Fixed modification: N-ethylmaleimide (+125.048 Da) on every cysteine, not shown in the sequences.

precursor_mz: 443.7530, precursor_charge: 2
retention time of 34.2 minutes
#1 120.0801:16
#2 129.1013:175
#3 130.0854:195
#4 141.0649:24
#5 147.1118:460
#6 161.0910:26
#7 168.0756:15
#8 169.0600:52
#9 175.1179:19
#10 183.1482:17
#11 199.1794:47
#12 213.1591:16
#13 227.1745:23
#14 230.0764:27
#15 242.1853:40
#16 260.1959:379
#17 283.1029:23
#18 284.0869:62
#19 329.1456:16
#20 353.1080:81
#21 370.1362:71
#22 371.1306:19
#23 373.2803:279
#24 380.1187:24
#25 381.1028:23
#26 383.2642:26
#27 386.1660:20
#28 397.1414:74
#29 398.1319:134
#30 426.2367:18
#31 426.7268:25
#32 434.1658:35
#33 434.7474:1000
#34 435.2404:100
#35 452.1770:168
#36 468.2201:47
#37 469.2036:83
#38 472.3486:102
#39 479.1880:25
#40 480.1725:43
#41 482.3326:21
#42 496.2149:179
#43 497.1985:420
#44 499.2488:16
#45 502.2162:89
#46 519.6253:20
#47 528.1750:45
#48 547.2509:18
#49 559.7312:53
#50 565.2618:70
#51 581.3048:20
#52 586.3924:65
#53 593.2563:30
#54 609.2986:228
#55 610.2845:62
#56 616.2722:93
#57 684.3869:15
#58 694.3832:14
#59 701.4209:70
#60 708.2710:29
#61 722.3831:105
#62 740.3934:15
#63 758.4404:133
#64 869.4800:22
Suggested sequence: QGDNVLLK (0.99)
Molecular formula: C38H67N11O13 | Precursor mass error: -0.6 ppm | Intensity explained: 76% | Backbone bonds with an ion: 7 of 7 | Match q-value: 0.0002 | Residues whose order the peaks leave open: none
Peak labels: 147.1118 -> y1, 260.1959 -> y2, 373.2803 -> y3, 472.3486 -> y4, 586.3924 -> y5, 701.4209 -> y6, 758.4404 -> y7, 740.3934 -> b7, 129.1013 -> y1-H2O, 130.0854 -> y1-NH3, 242.1853 -> y2-H2O, 684.3869 -> y6-NH3, 168.0756 -> b2-H2O, 169.0600 -> b2-NH3, 283.1029 -> b3-H2O, 284.0869 -> b3-NH3, 398.1319 -> b4-NH3, 496.2149 -> b5-H2O, 497.1985 -> b5-NH3, 609.2986 -> b6-H2O, 610.2845 -> b6-NH3, 722.3831 -> b7-H2O, 434.7474 -> p-H2O++, 435.2404 -> p-NH3++, 199.1794 -> int LL-CO, 213.1591 -> int VL, 227.1745 -> int LL, 230.0764 -> int DN, 329.1456 -> int DNV, 386.1660 -> int GDNV

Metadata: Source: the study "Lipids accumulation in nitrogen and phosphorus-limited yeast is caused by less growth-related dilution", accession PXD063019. The study's record names Yarrowia lipolytica and Rhodotorula toruloides. Conditions of this sample: strain: IFO0880; material: cells; method: label-free data-dependent acquisition, Orbitrap Fusion Lumos. Proteins were digested with trypsin. Fragmentation type: HCD.